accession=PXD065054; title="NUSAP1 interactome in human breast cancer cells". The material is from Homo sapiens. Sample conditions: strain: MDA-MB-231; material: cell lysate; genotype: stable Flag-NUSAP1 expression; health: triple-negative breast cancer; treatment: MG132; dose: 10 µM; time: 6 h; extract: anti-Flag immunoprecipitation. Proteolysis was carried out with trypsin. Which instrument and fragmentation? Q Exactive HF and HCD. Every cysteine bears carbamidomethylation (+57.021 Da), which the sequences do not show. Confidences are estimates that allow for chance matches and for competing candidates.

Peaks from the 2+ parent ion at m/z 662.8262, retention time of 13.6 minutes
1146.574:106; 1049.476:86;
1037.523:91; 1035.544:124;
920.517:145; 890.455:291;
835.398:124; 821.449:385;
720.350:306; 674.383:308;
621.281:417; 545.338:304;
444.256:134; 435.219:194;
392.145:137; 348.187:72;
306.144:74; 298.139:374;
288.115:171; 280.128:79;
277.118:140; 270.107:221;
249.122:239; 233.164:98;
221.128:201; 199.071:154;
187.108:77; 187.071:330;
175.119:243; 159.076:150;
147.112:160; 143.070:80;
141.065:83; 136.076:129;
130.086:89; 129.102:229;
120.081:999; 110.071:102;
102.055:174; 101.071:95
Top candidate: CFLALDDETLK (60%); or TWFDKPNFNR (10%)
Neutral mass: 1323.638 Da
Peak annotations under the best match:
* 147.11 = y1
* 720.35 = b6
* 129.10 = y1-H2O
* 130.09 = y1-NH3
* 102.06 = imm E
* 120.08 = imm F